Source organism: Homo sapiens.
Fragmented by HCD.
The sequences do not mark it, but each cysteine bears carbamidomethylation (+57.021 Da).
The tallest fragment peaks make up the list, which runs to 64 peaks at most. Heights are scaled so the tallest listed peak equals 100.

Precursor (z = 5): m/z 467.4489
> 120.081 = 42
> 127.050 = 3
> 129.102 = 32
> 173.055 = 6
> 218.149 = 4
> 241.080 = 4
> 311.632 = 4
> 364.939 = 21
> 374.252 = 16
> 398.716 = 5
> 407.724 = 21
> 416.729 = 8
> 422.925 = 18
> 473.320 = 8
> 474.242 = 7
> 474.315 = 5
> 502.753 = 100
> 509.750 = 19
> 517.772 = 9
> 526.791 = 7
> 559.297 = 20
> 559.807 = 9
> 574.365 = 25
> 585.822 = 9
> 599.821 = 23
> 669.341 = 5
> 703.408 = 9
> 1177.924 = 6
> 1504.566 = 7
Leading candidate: ELKPTKPM(+15.99)QFLGDEETVRKA (fairly confident)
Modified residues: oxidation on M8 | Monoisotopic mass: 2332.2097 Da | Share of listed intensity explained: 64% | Cleavages seen: 9 of 19 | Source protein: Phosphoglycerate mutase 2 (PGAM2, P15259) | Taxon: Homo sapiens | Precursor neutral mass: 2332.208 Da | Order taken from the database: E1-F10, K19-A20
Peak identities: 502.753 -> y9 2+; 120.081 -> Imm-F; 574.365 -> y5; 599.821 -> b10-H2O 2+; 407.724 -> y7-H2O 2+; 559.297 -> y10 2+; 374.252 -> y3; 703.408 -> y6; 416.729 -> y7 2+; 473.320 -> y4; 474.242 -> y8 2+; 173.055 -> internal GD; 218.149 -> y2